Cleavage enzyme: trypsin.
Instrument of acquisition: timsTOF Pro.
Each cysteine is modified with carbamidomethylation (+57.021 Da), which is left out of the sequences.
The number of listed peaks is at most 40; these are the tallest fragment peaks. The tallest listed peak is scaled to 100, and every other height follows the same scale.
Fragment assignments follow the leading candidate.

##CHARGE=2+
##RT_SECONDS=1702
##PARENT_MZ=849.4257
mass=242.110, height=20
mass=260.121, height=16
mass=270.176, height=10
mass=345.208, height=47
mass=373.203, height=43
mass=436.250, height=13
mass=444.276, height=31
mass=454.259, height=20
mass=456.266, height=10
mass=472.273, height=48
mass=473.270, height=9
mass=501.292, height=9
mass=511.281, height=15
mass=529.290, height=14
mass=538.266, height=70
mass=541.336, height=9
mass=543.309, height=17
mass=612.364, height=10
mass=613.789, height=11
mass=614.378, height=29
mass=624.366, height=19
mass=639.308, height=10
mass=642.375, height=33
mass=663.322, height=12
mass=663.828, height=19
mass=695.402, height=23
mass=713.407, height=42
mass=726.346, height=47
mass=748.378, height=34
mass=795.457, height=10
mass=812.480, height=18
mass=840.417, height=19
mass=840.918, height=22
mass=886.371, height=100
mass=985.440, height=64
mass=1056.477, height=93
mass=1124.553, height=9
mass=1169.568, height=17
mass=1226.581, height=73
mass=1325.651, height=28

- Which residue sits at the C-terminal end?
  Arginine, i.e. R.

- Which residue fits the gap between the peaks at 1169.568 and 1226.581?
  Gap: 57.013 | Match: glycine (G) | Residue mass: 57.021

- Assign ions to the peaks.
  538.266 y4 | 639.308 y5 +T | 726.346 y6 +S | 886.371 y7 +C | 985.440 y8 +V | 1056.477 y9 +A | 1169.568 y10 +L | 1226.581 y11 +G | 613.789 y11 2+ | 1325.651 y12 +V | 663.322 y12 2+ | 748.378 y14 2+ +GL | 260.121 b3 +TTG | 373.203 b4 +L | 472.273 b5 +V | 529.290 b6 +G | 642.375 b7 +L | 713.407 b8 +A | 812.480 b9 +V | 242.110 b3-H2O | 454.259 b5-H2O | 511.281 b6-H2O | 624.366 b7-H2O | 695.402 b8-H2O | 345.208 a4 | 444.276 a5 | 614.378 a7 | 840.417 precursor-H2O 2+ | 840.918 precursor-NH3 2+ | 270.176 int GLV | 663.828 y12 2+ iso1

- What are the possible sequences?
  * TTGLVGLAVCSTPHER [0.99]